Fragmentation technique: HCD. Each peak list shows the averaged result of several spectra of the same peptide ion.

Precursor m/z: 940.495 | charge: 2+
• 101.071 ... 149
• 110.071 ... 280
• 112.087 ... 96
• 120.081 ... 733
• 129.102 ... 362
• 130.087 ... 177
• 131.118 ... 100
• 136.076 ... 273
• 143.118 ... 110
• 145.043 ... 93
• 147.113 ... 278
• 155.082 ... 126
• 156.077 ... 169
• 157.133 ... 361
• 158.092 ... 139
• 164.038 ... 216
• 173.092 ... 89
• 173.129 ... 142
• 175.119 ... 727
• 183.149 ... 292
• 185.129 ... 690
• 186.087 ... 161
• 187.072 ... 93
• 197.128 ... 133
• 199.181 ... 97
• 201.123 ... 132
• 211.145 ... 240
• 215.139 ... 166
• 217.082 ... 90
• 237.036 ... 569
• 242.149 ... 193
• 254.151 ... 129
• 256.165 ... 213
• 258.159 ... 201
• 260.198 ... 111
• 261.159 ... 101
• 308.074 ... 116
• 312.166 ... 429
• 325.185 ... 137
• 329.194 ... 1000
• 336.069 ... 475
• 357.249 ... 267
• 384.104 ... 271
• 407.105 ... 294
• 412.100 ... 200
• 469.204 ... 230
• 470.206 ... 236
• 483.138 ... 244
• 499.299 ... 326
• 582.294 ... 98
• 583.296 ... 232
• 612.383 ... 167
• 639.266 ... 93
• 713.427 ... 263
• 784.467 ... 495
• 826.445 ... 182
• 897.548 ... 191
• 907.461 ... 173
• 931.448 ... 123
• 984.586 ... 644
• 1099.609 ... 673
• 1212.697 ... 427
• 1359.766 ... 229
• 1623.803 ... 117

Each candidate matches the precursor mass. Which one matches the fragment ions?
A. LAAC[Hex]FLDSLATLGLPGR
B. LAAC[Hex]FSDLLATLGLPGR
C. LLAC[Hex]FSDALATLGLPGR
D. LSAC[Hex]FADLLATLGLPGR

LAAC[Hex]FLDSLATLGLPGR, candidate A.

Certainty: secure
Labelled peaks:
329.194,y3
120.081,immonium F
175.119,y1
185.129,b2
1099.609,y11
984.586,y10
784.467,y8
312.166,y3-NH3
1212.697,y12
157.133,a2
499.299,y5
183.149,int LP-CO
713.427,y7
211.145,int LP
1359.766,y13
256.165,b3
897.548,y9
612.383,y6
215.139,int TL
173.129,int SL-CO
158.092,y1-NH3
325.185,int GLPG
197.128,int TL-H2O
201.123,int SL
155.082,int PG
261.159,int FL
112.087,immonium R-NH3
173.092,int AT